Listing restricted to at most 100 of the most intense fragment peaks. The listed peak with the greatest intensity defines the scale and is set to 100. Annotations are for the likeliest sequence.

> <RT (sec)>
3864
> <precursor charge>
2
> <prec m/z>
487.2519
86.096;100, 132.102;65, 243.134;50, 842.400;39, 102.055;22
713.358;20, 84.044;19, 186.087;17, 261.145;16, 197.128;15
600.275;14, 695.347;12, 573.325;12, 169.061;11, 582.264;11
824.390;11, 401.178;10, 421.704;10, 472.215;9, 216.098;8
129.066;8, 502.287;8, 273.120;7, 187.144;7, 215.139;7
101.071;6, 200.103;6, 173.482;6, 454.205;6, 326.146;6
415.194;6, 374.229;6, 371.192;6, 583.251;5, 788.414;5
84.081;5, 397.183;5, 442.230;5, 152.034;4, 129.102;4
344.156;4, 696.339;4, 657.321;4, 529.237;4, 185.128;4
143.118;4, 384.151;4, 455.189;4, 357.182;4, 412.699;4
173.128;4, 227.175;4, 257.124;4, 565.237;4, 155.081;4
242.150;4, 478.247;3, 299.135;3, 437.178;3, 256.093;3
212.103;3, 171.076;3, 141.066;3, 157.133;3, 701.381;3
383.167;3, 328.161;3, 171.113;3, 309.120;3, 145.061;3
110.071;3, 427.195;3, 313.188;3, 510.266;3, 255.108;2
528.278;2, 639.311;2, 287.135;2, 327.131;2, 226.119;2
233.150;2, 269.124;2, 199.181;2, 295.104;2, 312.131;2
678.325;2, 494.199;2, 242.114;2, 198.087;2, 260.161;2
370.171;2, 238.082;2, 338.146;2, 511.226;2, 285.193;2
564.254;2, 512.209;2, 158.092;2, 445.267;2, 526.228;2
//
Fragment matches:
- y1, 132.10
- y2, 261.15
- y3, 374.23
- y4, 445.27
- y5, 502.29
- y6, 573.33
- y8, 701.38
- y9, 788.41
- b2, 186.09
- b3, 273.12
- b5, 401.18
- b6, 472.22
- b7, 529.24
- b8, 600.28
- b9, 713.36
- b10, 842.40
- y2-H2O, 243.13
- b2-NH3, 169.06
- b3-H2O, 255.11
- b3-NH3, 256.09
- b4-H2O, 312.13
- b5-H2O, 383.17
- b5-NH3, 384.15
- b6-H2O, 454.21
- b6-NH3, 455.19
- b7-H2O, 511.23
- b7-NH3, 512.21
- b8-H2O, 582.26
- b8-NH3, 583.25
- b9-H2O, 695.35
- b10-H2O, 824.39
- a2, 158.09
- precursor-H2O++, 478.25
- int. GA, 129.07
- int. SG, 145.06
- int. AL-CO, 157.13
- int. AL, 185.13
- int. QS-H2O, 198.09
- int. GAA, 200.10
- int. QS, 216.10
- int. GAL, 242.15
- int. GAAG, 257.12
- int. SGAA, 287.14
- int. AGAL, 313.19
- int. QSGA, 344.16
- int. GALE, 371.19
- Imm-E-H2O, 84.04
- Imm-L/I, 86.10
- Imm-Q, 101.07
- Imm-E, 102.06
ID: GQSGAAGALEL - 98%
Modifications: none
Molecular formula: C40H68N12O16
Monoisotopic mass: 972.4876 Da
Precursor error: +1.7 ppm
Share of listed intensity explained: 76%
Bond coverage: 8 of 10
Observed mass: 972.489 Da
Order taken from the database: G1-Q2, G4-A5

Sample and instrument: Species sampled: Homo sapiens. Digestion enzyme: none used. Fragmentation by HCD; spectra measured on Orbitrap Fusion.